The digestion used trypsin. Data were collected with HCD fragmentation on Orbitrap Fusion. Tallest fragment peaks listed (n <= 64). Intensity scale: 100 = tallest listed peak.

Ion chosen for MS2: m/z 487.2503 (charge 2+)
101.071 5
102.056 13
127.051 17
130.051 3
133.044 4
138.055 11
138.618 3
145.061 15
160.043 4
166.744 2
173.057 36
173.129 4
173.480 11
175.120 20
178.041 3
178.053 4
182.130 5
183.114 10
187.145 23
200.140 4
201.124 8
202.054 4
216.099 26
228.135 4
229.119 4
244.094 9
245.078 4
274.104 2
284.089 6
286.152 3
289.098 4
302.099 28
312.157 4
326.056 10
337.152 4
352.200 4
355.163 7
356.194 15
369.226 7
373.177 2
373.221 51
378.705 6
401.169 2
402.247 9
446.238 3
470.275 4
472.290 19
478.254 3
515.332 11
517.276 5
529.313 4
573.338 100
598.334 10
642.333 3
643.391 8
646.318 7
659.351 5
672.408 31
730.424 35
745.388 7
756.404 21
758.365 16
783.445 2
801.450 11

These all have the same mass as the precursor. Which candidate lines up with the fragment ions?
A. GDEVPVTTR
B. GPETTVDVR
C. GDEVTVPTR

C
How many b and y ions match? 7 for A, 1 for B and 9 for C.

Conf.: 99%
Ions assigned: immonium E at 102.06; a2 at 145.06; b2 at 173.06; int(VT-CO) at 173.13; y1 at 175.12; int(VT-H2O) at 183.11; int(VT) at 201.12; y4-NH3²⁺ at 228.14; int(EV) at 229.12; int(DE) at 245.08; a3 at 274.10; b3-H2O at 284.09; b3 at 302.10; y3-NH3 at 356.19; y3 at 373.22; b4 at 401.17; y4 at 472.29; y5 at 573.34; y6 at 672.41; y7-H2O at 783.45; y7 at 801.45